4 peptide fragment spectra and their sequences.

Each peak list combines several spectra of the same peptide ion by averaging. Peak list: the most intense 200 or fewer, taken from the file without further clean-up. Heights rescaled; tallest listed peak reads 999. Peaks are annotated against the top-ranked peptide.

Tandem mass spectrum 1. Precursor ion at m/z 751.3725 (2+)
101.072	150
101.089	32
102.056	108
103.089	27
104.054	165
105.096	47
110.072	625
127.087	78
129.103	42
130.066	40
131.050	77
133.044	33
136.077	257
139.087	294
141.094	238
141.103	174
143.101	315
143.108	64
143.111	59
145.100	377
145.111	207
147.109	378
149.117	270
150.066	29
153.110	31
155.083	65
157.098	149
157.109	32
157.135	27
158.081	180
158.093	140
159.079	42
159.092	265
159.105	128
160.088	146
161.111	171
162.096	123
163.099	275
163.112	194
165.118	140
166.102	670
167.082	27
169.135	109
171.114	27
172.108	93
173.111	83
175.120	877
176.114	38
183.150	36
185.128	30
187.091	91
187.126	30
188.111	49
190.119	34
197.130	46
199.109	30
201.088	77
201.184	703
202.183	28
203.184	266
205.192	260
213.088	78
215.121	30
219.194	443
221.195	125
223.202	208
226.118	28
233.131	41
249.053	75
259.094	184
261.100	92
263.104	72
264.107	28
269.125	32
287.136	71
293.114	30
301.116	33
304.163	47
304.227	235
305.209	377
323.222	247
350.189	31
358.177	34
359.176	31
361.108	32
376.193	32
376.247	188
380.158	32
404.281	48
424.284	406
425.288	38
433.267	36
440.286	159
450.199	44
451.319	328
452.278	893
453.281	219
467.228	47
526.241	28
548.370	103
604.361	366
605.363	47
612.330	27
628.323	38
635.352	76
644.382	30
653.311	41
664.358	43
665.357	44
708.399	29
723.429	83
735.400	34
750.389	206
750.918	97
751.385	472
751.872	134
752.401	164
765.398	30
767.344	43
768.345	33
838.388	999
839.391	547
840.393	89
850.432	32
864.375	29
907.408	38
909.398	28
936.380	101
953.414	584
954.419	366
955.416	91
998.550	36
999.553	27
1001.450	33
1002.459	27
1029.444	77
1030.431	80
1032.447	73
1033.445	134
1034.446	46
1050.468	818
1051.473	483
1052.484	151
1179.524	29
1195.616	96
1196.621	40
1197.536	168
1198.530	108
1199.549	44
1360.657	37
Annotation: 102.056 = Imm-E, 136.077 = Imm-Y, 157.109 = y1-H2O, 158.093 = y1-NH3, 159.092 = Imm-W, 175.120 = y1, 287.136 = y2-NH3, 301.116 = int(N(deam)AN), 304.163 = y2, 305.209 = cleaved tag, 424.284 = a1, 425.288 = a1 isotope, 450.199 = y3-NH3, 452.278 = b1, 453.281 = b1 isotope, 467.228 = y3, 653.311 = y4, 664.358 = b3, 735.400 = b4, 751.385 = prec++, 767.344 = y5, 768.345 = y5 isotope, 838.388 = y6, 839.391 = y6 isotope, 840.393 = y6 2nd isotope, 936.380 = y7-NH3, 953.414 = y7, 954.419 = y7 isotope, 955.416 = y7 2nd isotope, 1032.447 = y8-H2O, 1033.445 = y8-NH3, 1034.446 = y8-NH3 isotope, 1050.468 = y8, 1051.473 = y8 isotope, 1052.484 = y8 2nd isotope
Proposed peptides:
* (itraq8)-FPN(deam)ANWYER: 99%
Calculated mass: 1500.7304 Da

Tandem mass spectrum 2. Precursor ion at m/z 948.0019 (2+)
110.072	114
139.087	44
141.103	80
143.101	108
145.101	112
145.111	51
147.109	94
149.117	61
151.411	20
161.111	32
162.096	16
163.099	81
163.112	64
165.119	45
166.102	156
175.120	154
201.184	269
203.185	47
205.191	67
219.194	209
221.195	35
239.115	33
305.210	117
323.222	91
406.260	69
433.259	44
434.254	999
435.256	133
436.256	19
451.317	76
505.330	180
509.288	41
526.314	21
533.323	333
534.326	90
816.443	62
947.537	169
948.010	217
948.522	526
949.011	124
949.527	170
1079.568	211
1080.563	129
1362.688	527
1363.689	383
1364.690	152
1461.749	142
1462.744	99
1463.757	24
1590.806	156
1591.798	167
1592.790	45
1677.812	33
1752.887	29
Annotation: 110.072 = Imm-H, 175.120 = y1, 239.115 = int(HT), 305.210 = cleaved tag, 406.260 = a1, 434.254 = b1, 435.256 = b1 isotope, 436.256 = b1 2nd isotope, 505.330 = a2, 509.288 = y4-NH3, 526.314 = y4, 533.323 = b2, 534.326 = b2 isotope, 816.443 = b5, 948.010 = prec++, 1079.568 = y9, 1080.563 = y9 isotope, 1362.688 = y12, 1363.689 = y12 isotope, 1364.690 = y12 2nd isotope, 1461.749 = y13, 1462.744 = y13 isotope, 1463.757 = y13 2nd isotope
Proposed peptides:
* (itraq8)-EVPADAYYGVHTLR: 90%
Calculated mass: 1893.9892 Da

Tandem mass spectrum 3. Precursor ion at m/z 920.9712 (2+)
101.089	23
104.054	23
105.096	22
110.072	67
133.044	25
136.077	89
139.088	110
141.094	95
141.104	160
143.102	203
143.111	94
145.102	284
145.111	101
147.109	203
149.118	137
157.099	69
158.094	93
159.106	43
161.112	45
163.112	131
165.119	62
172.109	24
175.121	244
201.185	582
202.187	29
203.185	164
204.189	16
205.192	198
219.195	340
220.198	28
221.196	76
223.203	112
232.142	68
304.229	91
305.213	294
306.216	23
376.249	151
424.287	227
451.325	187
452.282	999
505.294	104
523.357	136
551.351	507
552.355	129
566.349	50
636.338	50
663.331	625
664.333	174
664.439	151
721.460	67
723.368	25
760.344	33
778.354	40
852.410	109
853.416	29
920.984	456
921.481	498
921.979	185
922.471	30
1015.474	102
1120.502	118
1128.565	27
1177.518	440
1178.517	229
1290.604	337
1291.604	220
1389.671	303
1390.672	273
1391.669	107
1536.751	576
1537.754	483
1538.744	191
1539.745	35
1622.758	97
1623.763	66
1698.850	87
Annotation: 104.054 = Imm-M, 133.044 = Imm-C(cam), 158.094 = y1-NH3, 175.121 = y1, 232.142 = y2, 305.213 = cleaved tag, 306.216 = cleaved tag isotope, 424.287 = a1, 452.282 = b1, 523.357 = a2, 551.351 = b2, 552.355 = b2 isotope, 663.331 = y6, 664.333 = y6 isotope, 664.439 = b3, 721.460 = b4, 760.344 = y7-H2O, 778.354 = y7, 920.984 = prec++, 921.481 = prec++ isotope, 921.979 = prec++ 2nd isotope, 922.471 = prec++ 3rd isotope, 1120.502 = y11, 1177.518 = y12, 1178.517 = y12 isotope, 1290.604 = y13, 1291.604 = y13 isotope, 1389.671 = y14, 1390.672 = y14 isotope, 1391.669 = y14 2nd isotope
Proposed peptides:
* (itraq8)-FVIGGPMGDC(cam)GLTGR: 99%
Calculated mass: 1839.9278 Da

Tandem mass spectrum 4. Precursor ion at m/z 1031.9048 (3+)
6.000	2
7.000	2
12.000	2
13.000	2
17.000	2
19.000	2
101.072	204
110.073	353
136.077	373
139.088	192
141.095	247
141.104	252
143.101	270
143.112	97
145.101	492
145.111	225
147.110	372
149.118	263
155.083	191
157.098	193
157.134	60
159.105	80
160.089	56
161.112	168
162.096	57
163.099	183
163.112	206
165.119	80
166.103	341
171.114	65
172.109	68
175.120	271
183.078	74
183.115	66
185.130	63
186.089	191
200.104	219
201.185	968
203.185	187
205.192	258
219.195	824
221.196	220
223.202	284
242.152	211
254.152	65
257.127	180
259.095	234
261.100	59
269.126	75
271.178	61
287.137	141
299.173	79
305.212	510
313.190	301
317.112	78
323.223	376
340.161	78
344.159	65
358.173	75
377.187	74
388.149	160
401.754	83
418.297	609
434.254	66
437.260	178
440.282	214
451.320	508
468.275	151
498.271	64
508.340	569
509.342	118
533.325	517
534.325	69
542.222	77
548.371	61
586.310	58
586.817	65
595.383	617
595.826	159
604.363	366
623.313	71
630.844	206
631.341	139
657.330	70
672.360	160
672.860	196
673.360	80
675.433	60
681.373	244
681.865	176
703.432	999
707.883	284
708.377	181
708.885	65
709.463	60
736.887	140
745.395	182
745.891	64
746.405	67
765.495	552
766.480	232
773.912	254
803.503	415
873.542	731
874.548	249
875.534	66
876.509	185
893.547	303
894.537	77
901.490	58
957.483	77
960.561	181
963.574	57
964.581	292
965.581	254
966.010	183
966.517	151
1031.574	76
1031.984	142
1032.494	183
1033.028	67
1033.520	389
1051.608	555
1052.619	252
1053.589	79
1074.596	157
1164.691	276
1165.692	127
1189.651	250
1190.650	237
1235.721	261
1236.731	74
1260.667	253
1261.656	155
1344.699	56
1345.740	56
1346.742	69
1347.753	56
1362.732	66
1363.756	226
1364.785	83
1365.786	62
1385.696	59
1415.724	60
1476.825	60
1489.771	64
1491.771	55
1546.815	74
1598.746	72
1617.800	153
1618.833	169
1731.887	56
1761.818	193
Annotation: 101.072 = Imm-Q, 186.089 = int(AGG), 242.152 = int(GAI), 257.127 = int(AQG), 269.126 = int(SAQ-H2O), 287.137 = int(SAQ), 299.173 = int(QGL), 305.212 = cleaved tag, 313.190 = int(AIQ), 317.112 = int(SND), 344.159 = int(SAQG), 388.149 = int(ASND), 418.297 = b1, 451.320 = y1, 508.340 = y2, 509.342 = y2 isotope, 533.325 = b2, 534.325 = b2 isotope, 595.383 = y3, 604.363 = b3, 675.433 = a4, 703.432 = b4, 765.495 = y5, 873.542 = b6, 874.548 = b6 isotope, 875.534 = y6-H2O, 876.509 = y6-NH3, 893.547 = y6, 894.537 = y6 isotope, 960.561 = b7, 964.581 = y7, 965.581 = y7 isotope, 1051.608 = y8, 1052.619 = y8 isotope, 1074.596 = b8, 1164.691 = y9, 1165.692 = y9 isotope, 1189.651 = b9, 1190.650 = b9 isotope, 1235.721 = y10, 1236.731 = y10 isotope, 1260.667 = b10, 1261.656 = b10 isotope, 1344.699 = b11-NH3, 1345.740 = y11-H2O, 1346.742 = y11-NH3, 1347.753 = y11-NH3 isotope, 1363.756 = y11, 1415.724 = b12-NH3, 1476.825 = y12, 1489.771 = b13, 1546.815 = b14, 1617.800 = b15
Proposed peptides:
* (itraq8)-IDAVVASNDATAGGAIQALSAQGLSGK(itraq8): 99%
Calculated mass: 3092.6927 Da

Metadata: The sample was taken from Escherichia coli. Frag. method: HCD.